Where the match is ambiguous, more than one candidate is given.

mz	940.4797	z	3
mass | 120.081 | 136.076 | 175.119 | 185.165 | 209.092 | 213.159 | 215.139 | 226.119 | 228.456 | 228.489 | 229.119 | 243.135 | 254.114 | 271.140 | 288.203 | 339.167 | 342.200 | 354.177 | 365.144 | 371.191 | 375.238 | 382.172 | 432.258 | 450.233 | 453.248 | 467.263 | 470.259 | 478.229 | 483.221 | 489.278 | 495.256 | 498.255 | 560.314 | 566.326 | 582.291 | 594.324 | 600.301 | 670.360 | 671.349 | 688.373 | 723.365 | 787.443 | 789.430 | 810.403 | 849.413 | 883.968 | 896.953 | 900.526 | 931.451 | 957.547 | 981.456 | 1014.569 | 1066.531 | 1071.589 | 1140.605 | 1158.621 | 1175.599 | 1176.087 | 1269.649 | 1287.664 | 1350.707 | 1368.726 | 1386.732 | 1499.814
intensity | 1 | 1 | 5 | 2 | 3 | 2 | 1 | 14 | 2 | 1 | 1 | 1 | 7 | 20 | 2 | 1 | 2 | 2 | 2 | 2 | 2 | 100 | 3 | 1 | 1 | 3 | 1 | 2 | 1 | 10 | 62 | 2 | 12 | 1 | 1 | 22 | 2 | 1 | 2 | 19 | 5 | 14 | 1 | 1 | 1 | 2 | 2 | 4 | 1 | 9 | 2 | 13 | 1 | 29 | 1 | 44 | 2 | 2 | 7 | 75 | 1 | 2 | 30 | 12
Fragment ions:
498.255: y4
1066.531: y19^2+
1175.599: y21^2+ +FA
243.135: b2 +IE
371.191: b3 +Q
470.259: b4 +V
688.373: b6 +FA
600.301: b5-NH3
670.360: b6-H2O
671.349: b6-NH3
215.139: a2
120.081: F immonium
136.076: Y immonium
ID: IEQVFALQNATGDGKFIDQFVYSTK
Conf.: tentative, 60%

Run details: This one is from Homo sapiens. Conditions of this sample: strain: HEK-293T; material: nuclear extract; extract: mNeonGreen-Trap immunoprecipitation. The proteins underwent trypsin digestion. Acquired on Orbitrap Exploris 480 with HCD.